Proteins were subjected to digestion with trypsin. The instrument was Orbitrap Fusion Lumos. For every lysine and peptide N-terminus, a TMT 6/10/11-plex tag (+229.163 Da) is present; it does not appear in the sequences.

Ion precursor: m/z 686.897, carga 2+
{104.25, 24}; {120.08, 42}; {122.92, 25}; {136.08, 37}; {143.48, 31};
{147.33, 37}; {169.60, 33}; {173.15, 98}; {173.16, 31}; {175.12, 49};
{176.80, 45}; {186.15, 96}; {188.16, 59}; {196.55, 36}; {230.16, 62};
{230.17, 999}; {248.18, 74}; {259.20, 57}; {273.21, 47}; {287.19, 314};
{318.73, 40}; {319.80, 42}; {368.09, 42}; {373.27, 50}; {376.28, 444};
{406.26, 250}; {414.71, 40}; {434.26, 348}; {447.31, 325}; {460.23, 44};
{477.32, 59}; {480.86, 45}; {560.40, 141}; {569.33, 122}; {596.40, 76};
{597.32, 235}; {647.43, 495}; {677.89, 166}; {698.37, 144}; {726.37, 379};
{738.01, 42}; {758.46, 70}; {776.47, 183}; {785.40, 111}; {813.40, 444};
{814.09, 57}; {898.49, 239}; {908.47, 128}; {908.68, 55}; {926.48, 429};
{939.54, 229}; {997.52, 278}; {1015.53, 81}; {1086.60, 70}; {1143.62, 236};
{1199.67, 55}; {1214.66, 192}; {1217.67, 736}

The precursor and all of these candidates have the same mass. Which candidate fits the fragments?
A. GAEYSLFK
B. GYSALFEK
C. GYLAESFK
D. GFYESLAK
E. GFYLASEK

Choice D, GFYESLAK. Number of matched b and y ions: 4 for A, 4 for B, 4 for C, 14 for D and 8 for E.

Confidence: 0.99
Peak labels: tag ion (230.17); y4 (647.43); b5 (813.40); y1 (376.28); b6 (926.48); b4 (726.37); b2 (434.26); y2 (447.31); b1 (287.19); b7 (997.52); a2 (406.26); a6 (898.49); b3 (597.32); y6 (939.54); y5 (776.47); prec-H2O++ (677.89); a4 (698.37); y3 (560.40); b6-H2O (908.47); a3 (569.33); a5 (785.40); y7 (1086.60); y5-H2O (758.46); a1 (259.20); imm. F (120.08); imm. Y (136.08)